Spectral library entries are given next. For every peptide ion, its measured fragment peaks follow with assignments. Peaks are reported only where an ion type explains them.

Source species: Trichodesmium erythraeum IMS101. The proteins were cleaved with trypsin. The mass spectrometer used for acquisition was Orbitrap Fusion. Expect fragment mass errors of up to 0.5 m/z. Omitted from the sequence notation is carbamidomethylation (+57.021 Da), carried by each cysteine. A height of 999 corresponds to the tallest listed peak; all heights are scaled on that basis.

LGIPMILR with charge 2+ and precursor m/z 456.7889
BEGIN PEAKS
<143.10, 43> = a2
<153.03, 31> = b2-H2O
<158.06, 28> = y1-NH3
<171.08, 46> = b2
<175.16, 102> = y1
<271.11, 32> = y2-NH3
<288.16, 34> = y2
<315.17, 130> = y5^2+
<401.28, 210> = y3
<402.24, 73> = y3 isotope
<515.21, 22> = y4-NH3
<532.33, 267> = y4
<533.36, 126> = y4 isotope
<612.32, 97> = y5-NH3
<613.32, 32> = y5-NH3 isotope
<629.41, 999> = y5
<630.35, 454> = y5 isotope
<799.43, 124> = y7
END PEAKS
Est. probability: 0.99

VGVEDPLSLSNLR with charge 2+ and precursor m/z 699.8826
BEGIN PEAKS
<129.13, 78> = a2
<157.08, 120> = b2
<175.08, 34> = y1
<256.12, 59> = b3
<288.24, 28> = y2
<357.19, 52> = a4
<450.19, 93> = y8^2+
<489.23, 90> = y4
<490.28, 37> = y4 isotope
<500.27, 44> = b5
<585.26, 31> = y5-NH3
<602.37, 102> = y5
<603.34, 26> = y5 isotope
<689.35, 259> = y6
<690.36, 95> = y6 isotope
<802.52, 101> = y7
<899.48, 999> = y8
<1014.53, 240> = y9
<1015.54, 78> = y9 isotope
<1125.53, 41> = y10-H2O
<1143.50, 183> = y10
<1144.57, 103> = y10 isotope
<1299.59, 32> = y12
<1300.59, 26> = y12 isotope
END PEAKS
Est. probability: 0.99

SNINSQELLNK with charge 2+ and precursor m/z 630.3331
BEGIN PEAKS
<147.10, 125> = y1
<202.09, 999> = b2
<261.10, 137> = y2
<315.13, 311> = b3
<374.19, 361> = y3
<375.29, 98> = y3 isotope
<487.30, 89> = y4
<616.32, 218> = y5
<727.35, 116> = y6-NH3
<831.44, 340> = y7
<945.50, 256> = y8
<946.52, 106> = y8 isotope
<1058.57, 146> = y9
END PEAKS
Est. probability: 0.99

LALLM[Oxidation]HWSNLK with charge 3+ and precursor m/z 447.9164
BEGIN PEAKS
<147.12, 597> = y1
<157.17, 999> = a2
<159.11, 315> = imm. W
<185.17, 520> = b2
<260.23, 187> = y2
<324.16, 214> = y5^2+
<374.26, 192> = y3
<392.65, 426> = y6^2+
<461.30, 558> = y4
<484.72, 227> = b8^2+
<522.71, 197> = y8^2+
<647.29, 922> = y5
<784.34, 941> = y6
<785.30, 369> = y6 isotope
END PEAKS
Est. probability: 0.99

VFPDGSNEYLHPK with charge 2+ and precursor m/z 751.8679
BEGIN PEAKS
<147.13, 122> = y1
<219.12, 807> = a2
<226.11, 194> = y2-H2O
<244.16, 999> = y2
<247.09, 194> = b2
<381.25, 292> = y3
<382.21, 94> = y3 isotope
<476.24, 84> = y4-H2O
<494.36, 125> = y4 or y8^2+
<580.23, 95> = y10^2+
<628.79, 447> = y11^2+
<657.29, 376> = y5
<658.21, 139> = y5 isotope
<702.35, 122> = y12^2+
<786.39, 219> = y6
<787.45, 130> = y6 isotope
<818.40, 76> = a8
<900.45, 189> = y7
<901.43, 90> = y7 isotope
<987.46, 141> = y8
<1044.46, 517> = y9
<1045.43, 306> = y9 isotope
<1141.47, 115> = y10-H2O
<1159.53, 563> = y10
<1160.53, 311> = y10 isotope
<1256.54, 446> = y11
<1257.55, 254> = y11 isotope
END PEAKS
Est. probability: 0.99